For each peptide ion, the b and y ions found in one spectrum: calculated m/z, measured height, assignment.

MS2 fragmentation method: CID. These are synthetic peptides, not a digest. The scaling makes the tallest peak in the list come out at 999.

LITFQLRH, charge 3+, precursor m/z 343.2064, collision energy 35
156.077	20	y1
227.175	120	b2
350.698	10	y5++
401.222	999	y6++
436.771	10	b7++
457.764	90	y7++
553.320	20	y4

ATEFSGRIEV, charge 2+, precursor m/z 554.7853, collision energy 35
173.092	20	b2
247.129	40	y2
302.135	40	b3
360.213	30	y3
375.182	10	b7++
404.222	10	y7++
431.725	70	b8++
449.203	90	b4
468.743	100	y8++
496.246	999	b9++
516.314	40	y4
519.267	70	y9++
536.235	200	b5
573.336	250	y5
660.367	310	y6
749.358	100	b7
807.436	270	y7
862.442	280	b8
936.479	130	y8
991.484	180	b9

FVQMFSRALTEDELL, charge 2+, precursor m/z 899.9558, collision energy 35
374.229	40	y3
375.203	30	b3
489.255	90	y4
506.243	20	b4
530.288	10	y9++
591.310	20	b10++
618.298	90	y5
647.338	30	y11++
653.312	50	b5
655.832	50	b11++
712.858	50	y12++
713.345	160	b12++
719.346	380	y6
740.344	40	b6
776.887	60	y13++
777.867	979	b13++
826.422	190	y14++
832.430	70	y7
834.409	839	b14++
967.482	120	b8
1059.568	30	y9
1080.566	999	b9
1146.600	50	y10
1181.614	300	b10
1293.668	40	y11
1310.656	400	b11
1424.709	30	y12
1425.683	80	b12
1554.726	110	b13

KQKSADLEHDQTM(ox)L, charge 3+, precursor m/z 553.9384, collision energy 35
279.137	50	y2
329.680	30	b6++
380.185	20	y3
450.743	10	b8++
501.732	10	y8++
508.244	20	y4
519.272	30	b9++
576.786	60	b10++
623.271	10	y5
640.815	160	b11++
658.352	20	b6
691.339	370	b12++
702.327	10	y12++
764.857	999	b13++
766.357	30	y13++

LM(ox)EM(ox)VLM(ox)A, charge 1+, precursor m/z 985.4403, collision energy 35
350.174	20	y3
390.169	20	b3
449.243	20	y4
537.205	110	b4
596.278	40	y5
636.273	390	b5
725.321	100	y6
749.357	709	b6
872.356	10	y7
896.393	999	b7

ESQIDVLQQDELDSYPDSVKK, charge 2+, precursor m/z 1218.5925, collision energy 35
458.225	20	b4
461.308	220	y4
573.251	40	b5
576.335	30	y5
672.320	110	b6
673.388	739	y6
698.336	10	y12++
785.404	110	b7
826.394	40	y14++
836.451	210	y7
882.936	90	y15++
913.463	80	b8
923.483	999	y8
932.470	430	y16++
989.984	140	y17++
1038.510	270	y9
1041.521	80	b9
1046.526	120	y18++
1110.555	40	y19++
1145.540	30	b20++
1151.594	190	y10
1154.071	100	y20++
1156.548	120	b10
1280.637	400	y11
1285.591	40	b11
1395.664	350	y12
1398.675	70	b12
1513.702	220	b13
1523.722	170	y13
1600.734	40	b14
1651.781	240	y14
1763.797	100	b15
1764.865	470	y15
1863.933	100	y16
1975.877	40	b17
1978.960	80	y17

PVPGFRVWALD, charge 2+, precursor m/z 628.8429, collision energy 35
197.128	77	b2
247.129	26	y2
318.166	13	y3
351.203	26	b4
470.264	38	b8++
482.256	38	y8++
498.271	102	b5
504.245	26	y4
505.782	128	b9++
530.782	346	y9++
562.324	999	b10++
580.317	615	y10++
603.314	38	y5
654.372	26	b6
753.441	38	b7
759.415	13	y6
906.483	26	y7
939.520	90	b8
963.505	38	y8
1010.557	115	b9
1060.557	781	y9
1123.641	13	b10

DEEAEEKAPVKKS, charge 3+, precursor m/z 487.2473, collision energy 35
181.624	10	y3++
231.158	20	y4++
234.145	10	y2
245.077	210	b2
279.684	80	y5++
315.203	40	y6++
362.240	20	y3
374.119	60	b3
379.250	60	y7++
416.172	40	b7++
443.771	200	y8++
445.157	30	b4
451.691	40	b8++
461.308	80	y4
500.217	20	b9++
508.293	40	y9++
543.811	400	y10++
558.361	150	y5
574.199	20	b5
608.333	999	y11++
613.799	10	b11++
629.398	30	y6
672.854	20	y12++
677.846	120	b12++
703.242	30	b6
831.337	20	b7
902.374	30	b8

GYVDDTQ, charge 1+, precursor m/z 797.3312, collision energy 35
248.124	20	y2
320.160	30	b3
363.151	20	y3
435.187	30	b4
478.178	100	y4
550.214	150	b5
577.246	180	y5
651.262	999	b6
740.310	20	y6